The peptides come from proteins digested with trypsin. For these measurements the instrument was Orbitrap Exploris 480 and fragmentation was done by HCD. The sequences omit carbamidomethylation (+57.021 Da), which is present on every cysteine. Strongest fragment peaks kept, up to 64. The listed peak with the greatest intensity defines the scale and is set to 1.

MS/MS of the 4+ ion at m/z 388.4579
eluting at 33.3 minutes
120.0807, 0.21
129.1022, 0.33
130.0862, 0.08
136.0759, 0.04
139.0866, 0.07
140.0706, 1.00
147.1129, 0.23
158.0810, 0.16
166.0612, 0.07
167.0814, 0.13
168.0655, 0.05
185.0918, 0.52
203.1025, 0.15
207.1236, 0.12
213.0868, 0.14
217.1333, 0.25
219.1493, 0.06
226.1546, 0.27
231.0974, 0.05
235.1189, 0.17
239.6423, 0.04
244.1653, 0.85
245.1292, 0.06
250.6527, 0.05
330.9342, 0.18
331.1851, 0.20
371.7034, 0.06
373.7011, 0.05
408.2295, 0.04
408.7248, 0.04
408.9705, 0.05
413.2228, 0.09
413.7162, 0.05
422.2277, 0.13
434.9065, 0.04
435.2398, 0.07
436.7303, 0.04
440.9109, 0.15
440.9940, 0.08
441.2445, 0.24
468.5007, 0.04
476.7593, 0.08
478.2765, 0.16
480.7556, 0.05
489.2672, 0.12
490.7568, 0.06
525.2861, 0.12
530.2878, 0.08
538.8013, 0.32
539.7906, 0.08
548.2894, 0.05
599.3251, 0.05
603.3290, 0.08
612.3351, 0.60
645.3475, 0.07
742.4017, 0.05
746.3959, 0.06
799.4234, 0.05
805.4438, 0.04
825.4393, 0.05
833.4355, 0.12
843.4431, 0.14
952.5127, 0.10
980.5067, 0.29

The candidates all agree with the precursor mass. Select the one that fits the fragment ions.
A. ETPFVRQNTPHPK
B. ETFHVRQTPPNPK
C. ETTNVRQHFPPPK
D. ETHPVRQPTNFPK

Option A. b and y ions matched in the spectrum: 9 for A, 4 for B, 4 for C and 4 for D.

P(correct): 0.99
Fragment ions: {"immonium F": 120.0807, "y1-H2O": 129.1022, "y1-NH3": 130.0862, "y1": 147.1129, "a2": 203.1025, "b2-H2O": 213.0868, "y2-H2O": 226.1546, "b2": 231.0974, "y4 2+": 239.6423, "y2": 244.1653, "y11 4+": 330.9342, "y11 4+ isotope": 331.1851, "y11 3+": 440.9109, "y11 3+ isotope": 441.2445, "y4": 478.2765, "y8-NH3 2+": 480.7556, "y8 2+": 489.2672, "y9-NH3 2+": 530.2878, "y9 2+": 538.8013, "y10-H2O 2+": 603.3290, "y10 2+": 612.3351, "internal PFVRQN": 742.4017}